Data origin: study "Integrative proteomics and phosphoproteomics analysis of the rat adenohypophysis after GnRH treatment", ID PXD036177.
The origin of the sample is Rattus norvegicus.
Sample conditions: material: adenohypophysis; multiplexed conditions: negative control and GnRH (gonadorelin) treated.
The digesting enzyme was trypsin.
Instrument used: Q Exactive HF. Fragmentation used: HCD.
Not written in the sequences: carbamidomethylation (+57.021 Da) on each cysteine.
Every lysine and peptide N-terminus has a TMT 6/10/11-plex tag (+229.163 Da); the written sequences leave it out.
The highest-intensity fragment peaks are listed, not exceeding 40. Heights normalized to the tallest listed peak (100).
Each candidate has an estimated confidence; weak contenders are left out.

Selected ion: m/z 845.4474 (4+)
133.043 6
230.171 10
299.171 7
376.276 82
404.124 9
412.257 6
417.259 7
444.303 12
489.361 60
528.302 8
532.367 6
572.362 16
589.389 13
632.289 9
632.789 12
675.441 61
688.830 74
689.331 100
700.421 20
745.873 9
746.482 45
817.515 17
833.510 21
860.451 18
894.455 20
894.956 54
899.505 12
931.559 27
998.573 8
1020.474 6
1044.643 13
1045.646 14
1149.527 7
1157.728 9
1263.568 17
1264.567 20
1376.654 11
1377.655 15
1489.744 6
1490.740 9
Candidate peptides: {"VAEQLEVGM(ox)VGVNEGLISSVECPFGGVK": "60%"}
Assignments: 133.04: imm C(cam); 230.17: intact tag; 376.28: y1+; 417.26: y6++; 532.37: y3+; 572.36: y4-NH3+; 589.39: y4+; 833.51: y6+; 899.51: b6+; 998.57: b7+
Looks chimeric with: TIQQCCENILLNAAWLK, 3+, precursor 845.13. Ions: 444.30: b2+; 489.36: y2+; 675.44: y3+; 700.42: b4+; 746.48: y4+; 817.52: y5+; 860.45: b5+; 931.56: y6+; 1044.64: y7+; 1149.53: b7+; 1157.73: y8+; 1263.57: b8+; 1376.65: b9+; 1489.74: b10+